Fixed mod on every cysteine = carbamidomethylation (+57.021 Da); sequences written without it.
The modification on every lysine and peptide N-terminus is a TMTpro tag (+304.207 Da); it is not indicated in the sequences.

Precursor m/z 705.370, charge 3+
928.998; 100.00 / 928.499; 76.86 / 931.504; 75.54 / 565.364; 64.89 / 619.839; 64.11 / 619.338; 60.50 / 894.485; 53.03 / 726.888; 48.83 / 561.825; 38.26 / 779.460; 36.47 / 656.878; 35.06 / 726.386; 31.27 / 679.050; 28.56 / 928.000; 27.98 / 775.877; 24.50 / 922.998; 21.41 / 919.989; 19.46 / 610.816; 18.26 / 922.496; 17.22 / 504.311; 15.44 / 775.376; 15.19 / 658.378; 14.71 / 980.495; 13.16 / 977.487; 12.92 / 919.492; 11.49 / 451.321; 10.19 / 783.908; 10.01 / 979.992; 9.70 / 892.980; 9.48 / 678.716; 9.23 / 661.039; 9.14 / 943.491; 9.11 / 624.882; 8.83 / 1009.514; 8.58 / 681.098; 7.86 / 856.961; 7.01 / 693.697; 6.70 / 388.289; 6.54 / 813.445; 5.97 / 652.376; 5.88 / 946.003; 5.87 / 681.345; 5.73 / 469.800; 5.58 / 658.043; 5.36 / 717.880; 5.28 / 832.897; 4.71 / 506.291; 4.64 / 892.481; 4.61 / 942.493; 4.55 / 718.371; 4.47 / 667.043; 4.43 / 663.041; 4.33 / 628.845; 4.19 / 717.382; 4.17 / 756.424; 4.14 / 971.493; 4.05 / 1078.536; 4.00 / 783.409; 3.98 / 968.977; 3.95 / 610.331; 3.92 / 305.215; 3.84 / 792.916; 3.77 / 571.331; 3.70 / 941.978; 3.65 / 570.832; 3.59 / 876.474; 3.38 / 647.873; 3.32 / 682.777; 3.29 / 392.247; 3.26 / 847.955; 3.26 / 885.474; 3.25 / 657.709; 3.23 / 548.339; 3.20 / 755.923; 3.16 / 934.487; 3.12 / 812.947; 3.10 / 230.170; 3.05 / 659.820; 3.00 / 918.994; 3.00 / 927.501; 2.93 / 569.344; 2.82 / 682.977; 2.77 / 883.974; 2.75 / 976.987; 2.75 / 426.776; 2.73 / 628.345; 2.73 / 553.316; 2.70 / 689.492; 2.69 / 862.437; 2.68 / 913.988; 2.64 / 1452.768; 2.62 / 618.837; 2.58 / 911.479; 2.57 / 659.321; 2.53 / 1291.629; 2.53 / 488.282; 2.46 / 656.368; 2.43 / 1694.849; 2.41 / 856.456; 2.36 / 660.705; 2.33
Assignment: SNKS(+79.97)DDVDNK (prob. 99%)
Mods: phosphorylation on S4 | Chemical formula: C67[13C]21H148N17[15N]6O33P | Monoisotopic mass: 2113.0874 Da | Intensity explained: 43% | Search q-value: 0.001 | Neutral mass: 2113.088 Da | Order not shown by the fragments: V7-D8
Annotation: 451.321 -> y1; 565.364 -> y2; 779.460 -> y4; 894.485 -> y5; 1009.514 -> y6; 392.247 -> b1; 506.291 -> b2; 469.800 -> b3²⁺; 610.816 -> b5²⁺; 775.376 -> b8²⁺; 548.339 -> y2-NH3; 876.474 -> y5-H2O; 1078.536 -> y7-H3PO4; 755.923 -> y8-H3PO4²⁺; 812.947 -> y9-H3PO4²⁺; 488.282 -> b2-H2O; 504.311 -> b4-H3PO4²⁺; 561.825 -> b5-H3PO4²⁺; 619.338 -> b6-H3PO4²⁺; 659.321 -> b6-H2O²⁺; 659.820 -> b6-NH3²⁺; 726.386 -> b8-H3PO4²⁺; 783.409 -> b9-H3PO4²⁺; 305.215 -> tag ion; 619.839 -> b6-H3PO4²⁺ 13C; 726.888 -> b8-H3PO4²⁺ 13C; 756.424 -> y8-H3PO4²⁺ 13C; 775.877 -> b8²⁺ 13C; 813.445 -> y9-H3PO4²⁺ 13C

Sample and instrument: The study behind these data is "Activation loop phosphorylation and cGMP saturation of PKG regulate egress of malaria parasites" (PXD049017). The sample was sourced from Plasmodium falciparum 3D7. Conditions of this sample: strain: 3D7; material: schizonts; treatment: compound 2 for 2 h then washout for 15 min; extract: phosphopeptides (SMOAC TiO2 and Fe-NTA), high pH reversed-phase fraction; tmt mix: PKG-GFP control, pkg T695A and pkg T695E lines (rapamycin treated), 3 biological x 2 technical replicates; fraction: 4. Digest: trypsin. Acquisition: CID on Orbitrap Eclipse.